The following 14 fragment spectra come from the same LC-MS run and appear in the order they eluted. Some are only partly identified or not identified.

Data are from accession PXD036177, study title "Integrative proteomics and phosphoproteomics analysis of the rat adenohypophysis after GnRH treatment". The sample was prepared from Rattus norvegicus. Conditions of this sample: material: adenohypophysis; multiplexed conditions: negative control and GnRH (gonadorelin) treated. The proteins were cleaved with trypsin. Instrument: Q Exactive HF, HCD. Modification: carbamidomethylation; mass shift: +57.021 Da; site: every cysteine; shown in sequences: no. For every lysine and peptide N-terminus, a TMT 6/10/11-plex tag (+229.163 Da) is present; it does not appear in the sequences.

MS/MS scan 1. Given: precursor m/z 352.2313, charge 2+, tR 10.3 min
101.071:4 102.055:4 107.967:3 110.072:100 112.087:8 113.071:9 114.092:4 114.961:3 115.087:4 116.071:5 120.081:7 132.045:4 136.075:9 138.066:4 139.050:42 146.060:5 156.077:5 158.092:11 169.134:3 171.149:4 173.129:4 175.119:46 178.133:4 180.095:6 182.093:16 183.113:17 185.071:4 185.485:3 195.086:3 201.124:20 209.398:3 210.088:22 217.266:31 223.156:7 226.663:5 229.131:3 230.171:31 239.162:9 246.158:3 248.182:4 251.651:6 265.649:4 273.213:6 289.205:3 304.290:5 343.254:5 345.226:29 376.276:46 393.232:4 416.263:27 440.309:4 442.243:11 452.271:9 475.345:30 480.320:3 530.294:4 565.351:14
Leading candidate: unassigned

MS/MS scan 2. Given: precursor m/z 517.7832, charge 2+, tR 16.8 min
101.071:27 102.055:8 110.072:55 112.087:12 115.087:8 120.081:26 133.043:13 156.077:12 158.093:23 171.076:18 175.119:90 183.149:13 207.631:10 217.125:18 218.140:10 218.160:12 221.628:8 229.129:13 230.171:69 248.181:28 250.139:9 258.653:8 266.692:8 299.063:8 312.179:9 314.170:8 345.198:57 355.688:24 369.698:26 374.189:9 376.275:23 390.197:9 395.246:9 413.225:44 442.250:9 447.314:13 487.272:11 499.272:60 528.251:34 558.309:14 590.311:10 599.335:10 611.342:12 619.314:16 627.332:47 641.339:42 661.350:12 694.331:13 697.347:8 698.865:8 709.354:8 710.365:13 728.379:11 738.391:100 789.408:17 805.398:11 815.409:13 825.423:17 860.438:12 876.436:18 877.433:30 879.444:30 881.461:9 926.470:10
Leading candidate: WSSAQAR
Confidence: 75%
Explained peaks: 101.071 = immonium Q; 112.087 = immonium R-NH3; 158.093 = y1-NH3; 175.119 = y1; 229.129 = y2-NH3; 230.171 = whole tag; 590.311 = b3; 619.314 = y6; 661.350 = b4; 789.408 = b5; 860.438 = b6
Likely co-fragmented peptide: DPGQTSPLDTHR, 3+, precursor 518.27. Ions: 312.179 = y2; 413.225 = y3; 442.250 = b2; 499.272 = b3; 528.251 = y4; 627.332 = b4; 641.339 = y5; 728.379 = b5; 738.391 = y6; 815.409 = b6; 825.423 = y7; 926.470 = y8

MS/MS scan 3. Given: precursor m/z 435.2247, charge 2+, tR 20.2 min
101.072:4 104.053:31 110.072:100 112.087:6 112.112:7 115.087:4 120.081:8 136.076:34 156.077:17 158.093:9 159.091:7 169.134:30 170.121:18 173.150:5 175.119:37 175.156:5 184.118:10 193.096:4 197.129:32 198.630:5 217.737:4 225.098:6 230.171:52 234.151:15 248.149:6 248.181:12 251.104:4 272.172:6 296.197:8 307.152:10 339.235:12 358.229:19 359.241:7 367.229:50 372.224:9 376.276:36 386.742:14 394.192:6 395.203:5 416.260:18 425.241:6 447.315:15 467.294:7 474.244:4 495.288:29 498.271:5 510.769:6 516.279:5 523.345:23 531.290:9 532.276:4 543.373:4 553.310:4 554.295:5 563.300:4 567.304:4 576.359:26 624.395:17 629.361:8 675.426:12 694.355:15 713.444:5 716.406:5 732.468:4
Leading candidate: unknown

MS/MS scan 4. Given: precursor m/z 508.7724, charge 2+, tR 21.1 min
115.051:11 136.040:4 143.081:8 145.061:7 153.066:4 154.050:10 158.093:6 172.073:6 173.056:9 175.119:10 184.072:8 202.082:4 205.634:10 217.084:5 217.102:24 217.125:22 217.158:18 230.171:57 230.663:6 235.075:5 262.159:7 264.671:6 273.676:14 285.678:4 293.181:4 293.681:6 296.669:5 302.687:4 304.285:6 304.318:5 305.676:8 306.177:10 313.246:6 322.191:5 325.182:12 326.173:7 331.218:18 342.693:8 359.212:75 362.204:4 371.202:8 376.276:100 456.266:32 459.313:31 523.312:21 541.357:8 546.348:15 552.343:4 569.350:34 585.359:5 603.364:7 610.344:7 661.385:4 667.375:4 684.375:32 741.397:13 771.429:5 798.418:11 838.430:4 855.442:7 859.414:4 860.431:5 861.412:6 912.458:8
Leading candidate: unassigned

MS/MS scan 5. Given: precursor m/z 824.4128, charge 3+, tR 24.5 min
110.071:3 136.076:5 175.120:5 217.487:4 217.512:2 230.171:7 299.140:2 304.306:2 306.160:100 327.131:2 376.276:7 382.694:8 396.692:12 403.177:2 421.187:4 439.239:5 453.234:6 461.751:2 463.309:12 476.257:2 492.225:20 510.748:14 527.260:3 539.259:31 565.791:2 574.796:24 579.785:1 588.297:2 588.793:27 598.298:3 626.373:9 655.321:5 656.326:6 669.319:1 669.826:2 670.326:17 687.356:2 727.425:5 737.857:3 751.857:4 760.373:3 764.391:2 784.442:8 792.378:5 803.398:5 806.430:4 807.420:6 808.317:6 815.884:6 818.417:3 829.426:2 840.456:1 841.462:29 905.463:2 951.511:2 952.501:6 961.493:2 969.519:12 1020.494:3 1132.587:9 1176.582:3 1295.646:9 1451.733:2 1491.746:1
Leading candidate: none found

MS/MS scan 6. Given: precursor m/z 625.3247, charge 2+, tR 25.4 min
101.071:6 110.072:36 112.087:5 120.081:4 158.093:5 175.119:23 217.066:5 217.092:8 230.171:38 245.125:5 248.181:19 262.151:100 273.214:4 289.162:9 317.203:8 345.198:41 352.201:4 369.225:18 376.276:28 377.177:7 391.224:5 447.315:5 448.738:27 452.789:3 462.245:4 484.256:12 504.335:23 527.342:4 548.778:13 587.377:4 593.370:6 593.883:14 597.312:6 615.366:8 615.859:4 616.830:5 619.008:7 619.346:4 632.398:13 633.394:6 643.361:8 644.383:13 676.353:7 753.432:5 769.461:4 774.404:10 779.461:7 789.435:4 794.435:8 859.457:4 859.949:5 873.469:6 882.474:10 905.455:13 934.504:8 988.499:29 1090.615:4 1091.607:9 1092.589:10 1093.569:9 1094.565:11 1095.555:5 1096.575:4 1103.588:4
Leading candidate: no peptide assigned

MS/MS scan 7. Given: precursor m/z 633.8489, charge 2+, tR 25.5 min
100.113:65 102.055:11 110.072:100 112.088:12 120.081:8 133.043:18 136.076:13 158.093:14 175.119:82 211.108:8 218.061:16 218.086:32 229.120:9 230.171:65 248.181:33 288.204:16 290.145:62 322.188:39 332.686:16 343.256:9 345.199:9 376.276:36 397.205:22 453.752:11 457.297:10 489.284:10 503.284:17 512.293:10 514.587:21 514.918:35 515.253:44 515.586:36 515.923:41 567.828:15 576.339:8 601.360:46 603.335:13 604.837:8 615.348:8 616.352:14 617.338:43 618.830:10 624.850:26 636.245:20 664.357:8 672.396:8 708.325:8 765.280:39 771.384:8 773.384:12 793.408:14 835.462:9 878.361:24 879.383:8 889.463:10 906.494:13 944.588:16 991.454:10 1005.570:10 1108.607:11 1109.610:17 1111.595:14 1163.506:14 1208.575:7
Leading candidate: no reliable match

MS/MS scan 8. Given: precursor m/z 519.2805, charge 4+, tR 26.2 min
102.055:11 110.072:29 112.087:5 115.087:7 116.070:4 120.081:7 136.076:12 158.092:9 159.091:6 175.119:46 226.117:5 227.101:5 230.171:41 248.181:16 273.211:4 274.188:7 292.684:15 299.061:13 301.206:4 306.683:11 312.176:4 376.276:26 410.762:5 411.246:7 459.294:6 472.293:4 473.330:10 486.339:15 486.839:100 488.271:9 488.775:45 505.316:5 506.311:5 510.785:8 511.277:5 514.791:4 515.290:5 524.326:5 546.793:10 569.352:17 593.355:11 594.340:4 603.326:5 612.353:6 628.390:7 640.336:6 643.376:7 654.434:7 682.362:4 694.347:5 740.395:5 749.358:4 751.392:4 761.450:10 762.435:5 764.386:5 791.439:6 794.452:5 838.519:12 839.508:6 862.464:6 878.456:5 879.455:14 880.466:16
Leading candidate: EM[Oxidation]KGDGLESELVHR
Confidence: 65%
Explained peaks: 102.055 = immonium E; 110.072 = immonium H; 112.087 = immonium R-NH3; 158.092 = y1-NH3; 175.119 = y1; 230.171 = whole tag; 312.176 = y2; 411.246 = y3; 511.277 = y9-H2O++; 524.326 = y4; 546.793 = b6++; 594.340 = b7-H2O++; 603.326 = b7++; 740.395 = y6

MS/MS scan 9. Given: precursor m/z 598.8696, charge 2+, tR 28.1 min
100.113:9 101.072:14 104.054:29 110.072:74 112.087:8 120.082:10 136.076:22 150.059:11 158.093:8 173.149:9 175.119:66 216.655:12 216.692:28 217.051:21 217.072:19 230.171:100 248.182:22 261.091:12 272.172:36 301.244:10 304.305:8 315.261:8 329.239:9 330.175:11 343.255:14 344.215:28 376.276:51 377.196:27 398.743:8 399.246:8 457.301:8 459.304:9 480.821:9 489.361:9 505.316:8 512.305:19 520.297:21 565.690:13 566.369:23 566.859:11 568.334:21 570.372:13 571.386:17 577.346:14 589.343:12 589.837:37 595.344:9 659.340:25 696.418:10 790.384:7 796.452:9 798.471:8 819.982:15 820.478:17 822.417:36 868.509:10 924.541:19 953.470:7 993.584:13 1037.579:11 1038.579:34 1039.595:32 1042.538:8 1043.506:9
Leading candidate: unassigned

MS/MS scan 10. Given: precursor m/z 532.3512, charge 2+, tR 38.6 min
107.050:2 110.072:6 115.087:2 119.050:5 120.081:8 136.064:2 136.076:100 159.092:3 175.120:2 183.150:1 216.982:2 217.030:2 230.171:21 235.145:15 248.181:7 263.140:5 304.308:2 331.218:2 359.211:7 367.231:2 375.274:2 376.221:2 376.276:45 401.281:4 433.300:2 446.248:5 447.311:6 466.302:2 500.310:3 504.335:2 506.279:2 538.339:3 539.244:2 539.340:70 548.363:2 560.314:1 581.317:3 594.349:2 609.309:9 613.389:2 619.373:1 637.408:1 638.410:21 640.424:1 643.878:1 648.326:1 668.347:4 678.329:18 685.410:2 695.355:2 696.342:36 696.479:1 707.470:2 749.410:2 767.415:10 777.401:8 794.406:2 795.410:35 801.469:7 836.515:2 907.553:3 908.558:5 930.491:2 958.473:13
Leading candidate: unidentified
Part of the spectrum fits: ESYSVYVYK, 3+, precursor 532.63. Ions: 376.276 = y1; 446.248 = b2; 539.340 = y2; 609.309 = b3; 638.410 = y3; 696.342 = b4; 795.410 = b5; 801.469 = y4; 958.473 = b6

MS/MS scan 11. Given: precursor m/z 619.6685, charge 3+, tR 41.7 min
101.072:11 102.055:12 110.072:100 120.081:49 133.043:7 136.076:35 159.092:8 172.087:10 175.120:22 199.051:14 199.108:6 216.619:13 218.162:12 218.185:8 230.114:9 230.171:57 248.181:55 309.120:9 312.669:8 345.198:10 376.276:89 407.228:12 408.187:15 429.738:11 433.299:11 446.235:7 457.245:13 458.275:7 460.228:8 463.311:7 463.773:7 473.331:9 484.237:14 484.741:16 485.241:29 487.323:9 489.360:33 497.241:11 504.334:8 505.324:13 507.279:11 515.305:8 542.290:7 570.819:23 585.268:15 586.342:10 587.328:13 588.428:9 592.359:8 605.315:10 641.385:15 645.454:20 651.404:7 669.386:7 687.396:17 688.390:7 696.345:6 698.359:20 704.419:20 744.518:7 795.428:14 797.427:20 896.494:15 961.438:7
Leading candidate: no confident match

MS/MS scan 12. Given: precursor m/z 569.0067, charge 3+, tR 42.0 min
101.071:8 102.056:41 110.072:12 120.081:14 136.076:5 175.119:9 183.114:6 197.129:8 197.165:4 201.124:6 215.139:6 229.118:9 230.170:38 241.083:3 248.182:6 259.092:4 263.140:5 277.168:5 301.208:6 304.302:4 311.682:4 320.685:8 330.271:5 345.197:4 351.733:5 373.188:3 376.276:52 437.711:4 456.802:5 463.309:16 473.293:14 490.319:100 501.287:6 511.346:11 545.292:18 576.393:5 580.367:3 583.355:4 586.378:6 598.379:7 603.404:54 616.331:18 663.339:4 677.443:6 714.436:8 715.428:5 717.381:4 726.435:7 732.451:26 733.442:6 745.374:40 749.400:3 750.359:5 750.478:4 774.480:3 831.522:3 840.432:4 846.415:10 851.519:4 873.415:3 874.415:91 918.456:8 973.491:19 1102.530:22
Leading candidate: APLSQQTFLNK
Confidence: 99%
Modifications: only the fixed ones
Organism: Rattus norvegicus
Explained peaks: 101.071 = immonium Q; 120.081 = immonium F; 230.170 = whole tag; 301.208 = b1; 376.276 = y1; 473.293 = y2-NH3; 490.319 = y2; 511.346 = b3; 580.367 = b4-H2O; 586.378 = y3-NH3; 598.379 = b4; 603.404 = y3; 726.435 = b5; 733.442 = y4-NH3; 750.478 = y4; 851.519 = y5
Likely co-fragmented peptide: WEAEEVELNK, 3+, precursor 568.98. Ions: 545.292 = b2; 616.331 = b3; 732.451 = y4; 745.374 = b4; 874.415 = b5; 973.491 = b6; 1102.530 = b7

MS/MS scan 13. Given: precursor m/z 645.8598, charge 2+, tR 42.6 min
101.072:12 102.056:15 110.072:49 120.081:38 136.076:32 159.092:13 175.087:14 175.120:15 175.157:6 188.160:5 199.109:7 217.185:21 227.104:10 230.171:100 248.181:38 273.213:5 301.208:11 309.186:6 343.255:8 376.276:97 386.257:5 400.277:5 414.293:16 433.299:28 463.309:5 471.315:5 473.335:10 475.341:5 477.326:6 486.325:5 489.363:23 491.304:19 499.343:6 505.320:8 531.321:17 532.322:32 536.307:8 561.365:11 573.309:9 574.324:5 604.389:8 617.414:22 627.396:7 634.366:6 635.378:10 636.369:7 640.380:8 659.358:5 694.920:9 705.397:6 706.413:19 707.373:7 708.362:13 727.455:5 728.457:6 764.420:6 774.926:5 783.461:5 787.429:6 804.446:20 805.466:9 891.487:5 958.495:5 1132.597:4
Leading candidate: no peptide assigned

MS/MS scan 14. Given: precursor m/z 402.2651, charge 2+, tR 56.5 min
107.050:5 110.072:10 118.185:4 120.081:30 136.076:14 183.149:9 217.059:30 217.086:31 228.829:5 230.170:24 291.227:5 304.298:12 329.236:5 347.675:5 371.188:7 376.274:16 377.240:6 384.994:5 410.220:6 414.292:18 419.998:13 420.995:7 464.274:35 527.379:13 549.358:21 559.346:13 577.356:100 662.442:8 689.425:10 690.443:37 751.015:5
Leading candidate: no reliable match